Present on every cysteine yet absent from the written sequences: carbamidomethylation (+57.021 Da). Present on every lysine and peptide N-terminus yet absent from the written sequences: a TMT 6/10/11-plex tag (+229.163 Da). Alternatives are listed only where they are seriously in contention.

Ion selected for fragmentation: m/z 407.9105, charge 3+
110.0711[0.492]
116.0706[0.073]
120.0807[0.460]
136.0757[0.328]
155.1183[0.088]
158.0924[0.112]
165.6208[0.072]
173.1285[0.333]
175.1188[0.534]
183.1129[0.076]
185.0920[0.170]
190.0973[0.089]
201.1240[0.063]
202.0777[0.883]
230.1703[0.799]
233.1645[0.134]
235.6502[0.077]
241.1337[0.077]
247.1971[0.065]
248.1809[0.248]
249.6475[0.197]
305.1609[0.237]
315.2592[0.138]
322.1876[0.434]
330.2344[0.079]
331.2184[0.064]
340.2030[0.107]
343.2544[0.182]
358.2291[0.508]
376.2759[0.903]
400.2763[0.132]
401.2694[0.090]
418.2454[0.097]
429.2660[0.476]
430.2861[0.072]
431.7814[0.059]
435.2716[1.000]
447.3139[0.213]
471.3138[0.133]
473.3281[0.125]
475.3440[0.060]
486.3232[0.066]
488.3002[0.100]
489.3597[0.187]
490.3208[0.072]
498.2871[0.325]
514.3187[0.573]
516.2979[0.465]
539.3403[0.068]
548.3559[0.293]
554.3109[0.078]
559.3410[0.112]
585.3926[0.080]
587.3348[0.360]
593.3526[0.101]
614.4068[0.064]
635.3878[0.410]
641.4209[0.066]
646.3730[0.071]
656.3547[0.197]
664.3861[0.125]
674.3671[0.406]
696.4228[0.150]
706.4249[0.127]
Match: QASASILFR (prob. 99%)
Modified residues: only the fixed ones | Mass error: +1.4 ppm | Explained intensity: 55% | Bonds covered: 8 of 8 | Specificity: one end was not made by the enzyme
Annotated peaks: 120.08 immonium F | 158.09 y1-NH3 | 173.13 int. SI-CO | 175.12 y1 | 183.11 int. SI-H2O | 201.12 int. SI | 230.17 tag ion | 305.16 y2-NH3 | 322.19 y2 | 330.23 a1 | 358.23 b1 | 401.27 a2 | 418.25 y3-NH3 | 429.27 b2 | 435.27 y3 | 488.30 a3 | 498.29 b3-H2O | 516.30 b3 | 548.36 y4 | 559.34 a4 | 587.33 b4 | 635.39 y5 | 646.37 a5 | 656.35 b5-H2O | 674.37 b5 | 706.42 y6

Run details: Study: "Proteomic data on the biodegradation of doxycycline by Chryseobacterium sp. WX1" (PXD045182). Sample: Chryseobacterium sp. P567. enzyme=trypsin. Instrument: Orbitrap Exploris 480, HCD.